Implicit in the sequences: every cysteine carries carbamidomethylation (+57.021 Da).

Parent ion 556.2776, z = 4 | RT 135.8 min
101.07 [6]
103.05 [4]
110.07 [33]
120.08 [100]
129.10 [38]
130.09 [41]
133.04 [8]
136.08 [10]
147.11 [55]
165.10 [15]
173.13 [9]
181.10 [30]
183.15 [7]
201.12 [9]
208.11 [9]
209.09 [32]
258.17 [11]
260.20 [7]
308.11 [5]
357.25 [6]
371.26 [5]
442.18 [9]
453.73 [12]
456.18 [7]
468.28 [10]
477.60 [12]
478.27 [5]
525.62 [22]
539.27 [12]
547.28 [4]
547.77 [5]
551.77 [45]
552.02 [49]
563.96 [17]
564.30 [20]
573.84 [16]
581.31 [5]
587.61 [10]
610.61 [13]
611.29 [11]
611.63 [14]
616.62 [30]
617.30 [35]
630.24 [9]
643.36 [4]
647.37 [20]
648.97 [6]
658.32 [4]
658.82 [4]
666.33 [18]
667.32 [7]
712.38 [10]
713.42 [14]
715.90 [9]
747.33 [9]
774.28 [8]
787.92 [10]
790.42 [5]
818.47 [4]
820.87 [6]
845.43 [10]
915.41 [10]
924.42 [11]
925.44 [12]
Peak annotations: {"101.07": "a(1)", "110.07": "Imm-H", "120.08": "Imm-F", "129.10": "y(1)-H2O", "130.09": "y(1)-NH3", "133.04": "Imm-C(cam)", "147.11": "y(1)", "173.13": "internal-LS-CO", "201.12": "internal-LS", "208.11": "b(2)-H2O", "209.09": "b(2)-NH3", "260.20": "y(2)", "308.11": "internal-FC", "357.25": "y(3)", "456.18": "b(8)-H2O++", "477.60": "y(12)+++", "525.62": "y(14)+++", "551.77": "parent-H2O++++", "552.02": "parent-NH3++++", "563.96": "y(15)+++", "564.30": "y(15)+++ isotope", "573.84": "y(10)++", "617.30": "y(16)+++", "630.24": "b(5)-H2O", "647.37": "y(11)++", "666.33": "y(17)+++", "715.90": "y(12)++", "774.28": "b(7)-H2O", "787.92": "y(14)++", "845.43": "y(15)++", "924.42": "b(16)-H2O++"}
Top candidate: QPFCDGSHFFQRTGLSPLK [99%]
PTMs: only the fixed ones; Formula: C100H148N28O28S; Theoretical neutral mass: 2221.0739 Da; Share of listed intensity explained: 68%; Cleavages seen: 10 of 18

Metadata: Organism(s): Homo sapiens. Sample conditions: method: Q Exactive, LC-MS/MS. Digestion protease: trypsin. Fragment ions were generated by HCD.